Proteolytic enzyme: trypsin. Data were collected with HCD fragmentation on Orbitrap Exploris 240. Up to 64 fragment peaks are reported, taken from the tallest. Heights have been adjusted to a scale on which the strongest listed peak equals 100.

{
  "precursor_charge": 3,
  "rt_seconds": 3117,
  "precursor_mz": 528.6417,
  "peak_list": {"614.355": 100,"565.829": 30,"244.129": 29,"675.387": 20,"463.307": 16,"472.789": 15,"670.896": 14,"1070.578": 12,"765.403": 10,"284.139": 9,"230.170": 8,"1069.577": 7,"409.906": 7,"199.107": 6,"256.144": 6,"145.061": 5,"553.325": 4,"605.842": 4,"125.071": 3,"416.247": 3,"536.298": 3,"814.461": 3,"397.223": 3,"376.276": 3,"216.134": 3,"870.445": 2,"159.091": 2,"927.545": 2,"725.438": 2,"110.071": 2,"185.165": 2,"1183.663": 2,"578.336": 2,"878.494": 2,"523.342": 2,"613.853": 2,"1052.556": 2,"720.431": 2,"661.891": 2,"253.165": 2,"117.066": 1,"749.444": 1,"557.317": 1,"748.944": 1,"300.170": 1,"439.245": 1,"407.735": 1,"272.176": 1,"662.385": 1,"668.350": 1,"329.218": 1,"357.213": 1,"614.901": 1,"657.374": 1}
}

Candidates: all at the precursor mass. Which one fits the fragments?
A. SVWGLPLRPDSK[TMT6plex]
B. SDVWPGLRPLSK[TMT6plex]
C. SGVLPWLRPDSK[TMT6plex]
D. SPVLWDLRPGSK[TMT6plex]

C (SGVLPWLRPDSK[TMT6plex]). Count the b and y ions that match: 7 for A, 3 for B, 14 for C and 3 for D.

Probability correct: 99%
Fragment annotation:
  117.066 a2
  145.061 b2
  159.091 imm(W)
  216.134 a3
  230.170 cleaved tag
  244.129 b3
  256.144 internal PW-28
  272.176 internal WL-28
  284.139 internal PW
  300.170 internal WL
  329.218 a4
  357.213 b4
  376.276 y1
  397.223 internal LPW
  407.735 y5-17^2+
  416.247 y5^2+
  463.307 y2
  472.789 y6^2+
  553.325 internal PWLR
  557.317 y7-17^2+
  565.829 y7^2+
  578.336 y3
  605.842 y8-17^2+
  614.355 y8^2+
  657.374 y4-18
  661.891 y9-18^2+
  662.385 y9-17^2+
  670.896 y9^2+
  675.387 y4
  720.431 y10^2+
  748.944 y11^2+
  749.444 y11^2+ 13C
  765.403 internal PWLRPD
  814.461 y5-17
  927.545 y6-17